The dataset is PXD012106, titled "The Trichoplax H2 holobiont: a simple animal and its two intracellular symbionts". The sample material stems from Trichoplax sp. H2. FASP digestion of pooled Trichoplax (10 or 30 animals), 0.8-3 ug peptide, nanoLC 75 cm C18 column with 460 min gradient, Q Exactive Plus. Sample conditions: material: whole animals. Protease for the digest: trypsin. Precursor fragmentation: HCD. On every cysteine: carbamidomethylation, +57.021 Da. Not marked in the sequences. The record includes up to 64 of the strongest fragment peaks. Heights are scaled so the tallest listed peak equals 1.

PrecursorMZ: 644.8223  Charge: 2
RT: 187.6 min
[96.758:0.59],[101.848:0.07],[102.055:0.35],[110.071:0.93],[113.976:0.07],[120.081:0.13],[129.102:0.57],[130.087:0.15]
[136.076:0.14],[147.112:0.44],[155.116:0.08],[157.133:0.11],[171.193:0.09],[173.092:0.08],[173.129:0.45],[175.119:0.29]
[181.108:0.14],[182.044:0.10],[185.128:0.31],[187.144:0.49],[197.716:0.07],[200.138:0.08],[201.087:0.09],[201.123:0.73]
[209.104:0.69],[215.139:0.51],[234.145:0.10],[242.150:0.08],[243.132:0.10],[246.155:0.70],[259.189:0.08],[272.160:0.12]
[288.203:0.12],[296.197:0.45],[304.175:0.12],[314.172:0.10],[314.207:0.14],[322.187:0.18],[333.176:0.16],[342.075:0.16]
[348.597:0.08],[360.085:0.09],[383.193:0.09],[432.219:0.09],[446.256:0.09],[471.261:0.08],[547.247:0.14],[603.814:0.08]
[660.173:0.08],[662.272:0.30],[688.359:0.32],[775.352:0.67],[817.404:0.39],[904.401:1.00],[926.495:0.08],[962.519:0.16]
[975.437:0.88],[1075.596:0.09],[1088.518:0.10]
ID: LSIAELDDADAR - 0.99
Modified residues: none | Error: -0.5 ppm | Backbone bonds with an ion: 9 of 11 | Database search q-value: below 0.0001 | Protein: Amino acid transporter (TRIADDRAFT_11741, B3S4X4) | Protein positions: 456-467 | Observed mass: 1287.630 Da | Order taken from the database: L1-S2, A9-D10
Explained peaks: 102.055: imm. E, 173.129: a2, 175.119: y1, 201.123: b2, 246.155: y2, 272.160: internal SIA, 296.197: b3-H2O, 314.172: internal IAE, 314.207: b3, 432.219: y4, 547.247: y5, 662.272: y6, 775.352: y7, 904.401: y8, 975.437: y9, 1088.518: y10